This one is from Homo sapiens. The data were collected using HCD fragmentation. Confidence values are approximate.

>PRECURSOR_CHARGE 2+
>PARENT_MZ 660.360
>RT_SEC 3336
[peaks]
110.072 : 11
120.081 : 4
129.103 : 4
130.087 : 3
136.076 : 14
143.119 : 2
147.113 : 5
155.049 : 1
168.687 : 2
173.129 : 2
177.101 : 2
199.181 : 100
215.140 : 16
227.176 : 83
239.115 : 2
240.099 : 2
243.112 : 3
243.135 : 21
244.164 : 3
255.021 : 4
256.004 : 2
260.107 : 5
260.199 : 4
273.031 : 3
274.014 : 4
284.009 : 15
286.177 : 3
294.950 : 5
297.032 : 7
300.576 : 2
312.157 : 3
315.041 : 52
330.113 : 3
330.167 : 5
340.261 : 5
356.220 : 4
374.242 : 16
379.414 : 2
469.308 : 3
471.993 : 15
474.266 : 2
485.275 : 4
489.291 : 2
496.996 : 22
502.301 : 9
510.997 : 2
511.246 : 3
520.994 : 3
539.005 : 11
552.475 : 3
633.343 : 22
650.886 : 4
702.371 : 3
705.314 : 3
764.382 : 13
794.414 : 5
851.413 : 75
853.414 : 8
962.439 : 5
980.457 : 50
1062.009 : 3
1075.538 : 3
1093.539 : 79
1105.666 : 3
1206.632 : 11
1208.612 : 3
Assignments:
| m/z | ion |
|---|---|
| 129.103 | y1-18 |
| 130.087 | y1-17 |
| 147.113 | y1 |
| 199.181 | a2 |
| 215.140 | internal LE-28 |
| 227.176 | b2 |
| 243.112 | internal QN |
| 243.135 | internal LE |
| 260.107 | internal MQ |
| 260.199 | y2 |
| 312.157 | internal LES-18 |
| 330.167 | internal LES |
| 340.261 | b3 |
| 356.220 | internal LLE |
| 374.242 | y3 |
| 469.308 | b4 |
| 485.275 | y4-17 |
| 502.301 | y4 |
| 633.343 | y5 |
| 764.382 | y6 |
| 851.413 | y7 |
| 962.439 | y8-18 |
| 980.457 | y8 |
| 1075.538 | y9-18 |
| 1093.539 | y9 |
| 1206.632 | y10 |
Sequence: ILLESMMQNLK [confident]
Modifications: none; Formula: C57H102N14O17S2; Calculated monoisotopic mass: 1318.6989 Da; Explained intensity: 69%; Bond coverage: 10 of 10; Neutral mass: 1318.705 Da; Residues the ladder does not order: none